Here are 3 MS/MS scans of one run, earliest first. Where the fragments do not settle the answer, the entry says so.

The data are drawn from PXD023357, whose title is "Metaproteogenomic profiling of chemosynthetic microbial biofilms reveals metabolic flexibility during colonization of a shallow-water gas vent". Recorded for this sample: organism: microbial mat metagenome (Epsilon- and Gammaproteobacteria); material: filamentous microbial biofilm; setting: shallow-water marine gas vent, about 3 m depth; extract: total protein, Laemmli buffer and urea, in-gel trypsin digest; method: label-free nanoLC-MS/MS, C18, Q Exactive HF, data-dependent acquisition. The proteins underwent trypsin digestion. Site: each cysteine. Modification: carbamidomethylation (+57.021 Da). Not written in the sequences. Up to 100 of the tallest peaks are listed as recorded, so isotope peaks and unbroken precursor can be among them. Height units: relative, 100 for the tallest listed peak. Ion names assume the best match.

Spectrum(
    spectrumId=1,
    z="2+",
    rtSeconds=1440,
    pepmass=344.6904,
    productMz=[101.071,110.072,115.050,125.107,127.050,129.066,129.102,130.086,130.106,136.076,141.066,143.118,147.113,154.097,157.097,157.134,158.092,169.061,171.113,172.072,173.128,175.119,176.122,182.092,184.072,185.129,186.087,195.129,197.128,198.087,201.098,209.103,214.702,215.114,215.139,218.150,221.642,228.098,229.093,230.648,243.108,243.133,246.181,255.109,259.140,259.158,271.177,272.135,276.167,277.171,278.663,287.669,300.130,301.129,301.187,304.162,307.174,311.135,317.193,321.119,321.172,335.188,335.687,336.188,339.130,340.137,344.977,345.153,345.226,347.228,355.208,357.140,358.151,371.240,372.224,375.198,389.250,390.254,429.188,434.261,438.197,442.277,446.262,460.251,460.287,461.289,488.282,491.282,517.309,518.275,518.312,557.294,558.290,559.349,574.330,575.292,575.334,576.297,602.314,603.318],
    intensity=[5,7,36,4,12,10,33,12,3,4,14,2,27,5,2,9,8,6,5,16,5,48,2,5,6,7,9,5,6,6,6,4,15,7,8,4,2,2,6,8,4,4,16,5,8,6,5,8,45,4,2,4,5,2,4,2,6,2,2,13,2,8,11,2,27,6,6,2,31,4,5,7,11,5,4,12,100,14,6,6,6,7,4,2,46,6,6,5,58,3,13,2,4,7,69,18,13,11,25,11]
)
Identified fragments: {"175.12": "y1+", "276.17": "y2+", "389.25": "y3+", "460.29": "y4+", "230.65": "y4++", "517.31": "y5+", "259.16": "y5++", "574.33": "y6+", "287.67": "y6++", "115.05": "b2+", "172.07": "b3+", "229.09": "b4+", "300.13": "b5+", "158.09": "y1-NH3+", "259.14": "y2-NH3+", "371.24": "y3-H2O+", "372.22": "y3-NH3+", "442.28": "y4-H2O+", "221.64": "y4-H2O++", "278.66": "y6-H2O++", "307.17": "y7-H2O++", "201.10": "a4+", "272.14": "a5+", "335.69": "p-H2O++", "101.07": "internal GA-CO", "129.07": "internal GA", "157.13": "internal AL-CO", "185.13": "internal AL", "186.09": "internal GGA", "197.13": "internal LT-H2O", "215.14": "internal LT", "243.11": "internal GGGA", "176.12": "y1+ iso1", "277.17": "y2+ iso1", "336.19": "p-H2O++ iso1", "390.25": "y3+ iso1", "461.29": "y4+ iso1", "518.31": "y5+ iso1", "575.33": "y6+ iso1"}
Hits:
1. GGGGALTR (85%)
Elemental formula: C27H49N11O10
Error: -0.2 ppm
Intensity explained: 56%
Neutral mass: 687.366 Da
Order not shown by the fragments: none

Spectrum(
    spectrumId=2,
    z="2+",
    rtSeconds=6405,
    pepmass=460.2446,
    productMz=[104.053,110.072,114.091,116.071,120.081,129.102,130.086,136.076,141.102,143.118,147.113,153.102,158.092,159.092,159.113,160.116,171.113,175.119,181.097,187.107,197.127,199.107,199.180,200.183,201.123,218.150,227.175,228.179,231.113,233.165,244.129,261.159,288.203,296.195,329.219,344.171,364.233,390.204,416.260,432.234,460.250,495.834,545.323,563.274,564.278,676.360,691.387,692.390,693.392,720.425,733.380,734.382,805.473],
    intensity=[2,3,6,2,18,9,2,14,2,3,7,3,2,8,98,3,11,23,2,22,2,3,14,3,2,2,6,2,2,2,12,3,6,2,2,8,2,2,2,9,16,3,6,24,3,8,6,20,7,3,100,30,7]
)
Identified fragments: {"175.12": "y1+", "432.23": "y3+", "563.27": "y4+", "676.36": "y5+", "733.38": "y6+", "187.11": "b2+", "244.13": "b3+", "158.09": "y1-NH3+", "344.17": "y2-NH3+", "159.11": "a2+", "143.12": "internal GL-CO", "171.11": "internal GL", "104.05": "imm(M)", "159.09": "imm(W)", "160.12": "a2+ iso1", "564.28": "y4+ iso1", "734.38": "y6+ iso1"}
Hits:
1. SVGLMAWR (80%)
Neutral mass: 918.475 Da

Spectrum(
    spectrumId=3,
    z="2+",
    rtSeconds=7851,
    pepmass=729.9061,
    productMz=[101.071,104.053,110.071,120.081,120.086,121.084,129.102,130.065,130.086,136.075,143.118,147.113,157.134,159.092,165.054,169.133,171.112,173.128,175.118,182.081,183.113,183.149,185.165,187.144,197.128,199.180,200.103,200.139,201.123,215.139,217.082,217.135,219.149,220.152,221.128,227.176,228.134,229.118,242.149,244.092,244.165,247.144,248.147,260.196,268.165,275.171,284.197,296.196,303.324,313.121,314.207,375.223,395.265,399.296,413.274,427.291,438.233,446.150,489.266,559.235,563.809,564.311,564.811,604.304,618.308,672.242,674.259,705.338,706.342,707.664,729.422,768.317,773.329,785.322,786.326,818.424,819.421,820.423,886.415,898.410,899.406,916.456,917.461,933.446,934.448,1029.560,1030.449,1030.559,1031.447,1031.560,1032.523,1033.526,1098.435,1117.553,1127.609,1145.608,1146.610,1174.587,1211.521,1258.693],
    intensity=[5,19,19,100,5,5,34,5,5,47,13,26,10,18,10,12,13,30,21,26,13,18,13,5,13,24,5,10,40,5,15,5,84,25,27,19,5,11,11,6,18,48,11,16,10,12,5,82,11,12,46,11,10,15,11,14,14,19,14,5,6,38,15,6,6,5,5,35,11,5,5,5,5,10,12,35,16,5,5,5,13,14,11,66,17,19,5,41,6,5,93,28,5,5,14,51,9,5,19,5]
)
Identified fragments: {"147.11": "y1+", "260.20": "y2+", "375.22": "y3+", "489.27": "y4+", "618.31": "y5+", "705.34": "y6+", "818.42": "y7+", "1145.61": "y10+", "1258.69": "y11+", "201.12": "b2+", "314.21": "b3+", "413.27": "b4+", "129.10": "y1-H2O+", "130.09": "y1-NH3+", "183.11": "b2-H2O+", "296.20": "b3-H2O+", "395.27": "b4-H2O+", "173.13": "a2+", "446.15": "internal SEND", "706.34": "y6+ iso1", "819.42": "y7+ iso1", "820.42": "y7+ iso2", "1146.61": "y10+ iso1"}
Hits:
1. LSIVVEISENDIK (99%)
Elemental formula: C64H111N15O23
Error: -0.1 ppm
Intensity explained: 29%
Neutral mass: 1457.798 Da
Order not shown by the fragments: L1-S2, V5-E6